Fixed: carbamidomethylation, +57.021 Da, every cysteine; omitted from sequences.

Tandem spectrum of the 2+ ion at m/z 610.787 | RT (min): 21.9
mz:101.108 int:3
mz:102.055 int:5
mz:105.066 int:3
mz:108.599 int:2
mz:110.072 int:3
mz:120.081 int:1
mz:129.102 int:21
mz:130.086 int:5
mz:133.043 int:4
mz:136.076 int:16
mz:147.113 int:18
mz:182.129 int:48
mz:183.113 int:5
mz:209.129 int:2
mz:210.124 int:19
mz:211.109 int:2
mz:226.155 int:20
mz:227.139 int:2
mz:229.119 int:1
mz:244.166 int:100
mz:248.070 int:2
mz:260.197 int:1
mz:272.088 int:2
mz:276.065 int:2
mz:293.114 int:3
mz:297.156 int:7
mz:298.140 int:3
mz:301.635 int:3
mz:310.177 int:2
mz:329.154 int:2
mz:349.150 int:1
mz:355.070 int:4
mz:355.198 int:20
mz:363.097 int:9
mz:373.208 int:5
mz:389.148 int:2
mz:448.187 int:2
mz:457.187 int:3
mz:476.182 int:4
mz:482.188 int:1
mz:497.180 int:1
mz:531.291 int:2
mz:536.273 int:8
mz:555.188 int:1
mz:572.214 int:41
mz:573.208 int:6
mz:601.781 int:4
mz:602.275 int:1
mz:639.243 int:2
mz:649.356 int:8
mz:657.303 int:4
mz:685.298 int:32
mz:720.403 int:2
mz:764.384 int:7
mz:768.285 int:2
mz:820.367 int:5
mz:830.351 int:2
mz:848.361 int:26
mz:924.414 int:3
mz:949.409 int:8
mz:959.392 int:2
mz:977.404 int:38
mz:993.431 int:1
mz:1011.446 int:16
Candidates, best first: not identified
Measured neutral mass: 1219.559 Da

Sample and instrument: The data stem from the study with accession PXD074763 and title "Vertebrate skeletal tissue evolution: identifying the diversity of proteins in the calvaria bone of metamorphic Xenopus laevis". This sample is of Xenopus laevis origin. Sample details: material: calvaria bone (frontoparietal); time: stage NF60 (metamorphic tadpole). The proteins underwent trypsin digestion. Instrument = Q Exactive HF-X; fragmentation = HCD.